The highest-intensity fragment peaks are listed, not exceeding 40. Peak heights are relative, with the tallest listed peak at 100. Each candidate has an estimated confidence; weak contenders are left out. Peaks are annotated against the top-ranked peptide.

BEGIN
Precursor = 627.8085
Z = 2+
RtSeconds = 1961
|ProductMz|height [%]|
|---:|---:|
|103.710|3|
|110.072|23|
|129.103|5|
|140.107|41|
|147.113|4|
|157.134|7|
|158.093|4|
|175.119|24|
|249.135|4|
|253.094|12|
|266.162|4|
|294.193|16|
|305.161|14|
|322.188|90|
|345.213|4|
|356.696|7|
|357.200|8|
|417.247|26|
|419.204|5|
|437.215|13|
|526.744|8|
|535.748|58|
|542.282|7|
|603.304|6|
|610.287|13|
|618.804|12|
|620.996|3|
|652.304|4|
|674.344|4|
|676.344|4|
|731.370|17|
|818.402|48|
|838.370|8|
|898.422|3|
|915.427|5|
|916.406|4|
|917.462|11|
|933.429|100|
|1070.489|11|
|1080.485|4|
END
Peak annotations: 175.12 [y1+ +R], 417.25 [y3+ +LE], 674.34 [y6+ +AAD], 731.37 [y7+ +G], 818.40 [y8+ +S], 933.43 [y9+ +D], 1070.49 [y10+ +H], 535.75 [y10++], 322.19 [b2+ +K(prop)H], 437.22 [b3+ +D], 652.30 [b6+ +SGA], 838.37 [b8+ +AD], 158.09 [y1-NH3+], 915.43 [y9-H2O+], 916.41 [y9-NH3+], 526.74 [y10-H2O++], 305.16 [b2-NH3+], 419.20 [b3-H2O+], 157.13 [a1+], 294.19 [a2+], 618.80 [precursor-H2O++], 253.09 [int. HD], 110.07 [H immonium]
Suggested sequence: K(prop)HDSGAADLER [highly likely]
Mods: propionylation on K1
Theoretical neutral mass: 1253.6000 Da
Share of listed intensity explained: 80%
Cleavages seen: 8 of 10
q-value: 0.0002
Source protein: Huntingtin-interacting protein K (HYPK, Q9NX55)
Location: 27-37
Order not shown by the fragments: A7-D8, L9-E10

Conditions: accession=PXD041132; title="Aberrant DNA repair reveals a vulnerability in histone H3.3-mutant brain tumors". Material from Homo sapiens was analysed. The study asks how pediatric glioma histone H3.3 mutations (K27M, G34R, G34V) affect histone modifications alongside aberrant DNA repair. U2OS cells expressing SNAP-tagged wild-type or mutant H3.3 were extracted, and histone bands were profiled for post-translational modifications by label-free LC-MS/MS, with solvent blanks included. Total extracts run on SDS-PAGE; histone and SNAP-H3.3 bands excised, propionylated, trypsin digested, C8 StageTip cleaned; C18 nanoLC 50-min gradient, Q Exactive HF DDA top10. Digestion protease: trypsin. Acquired on Q Exactive HF with HCD.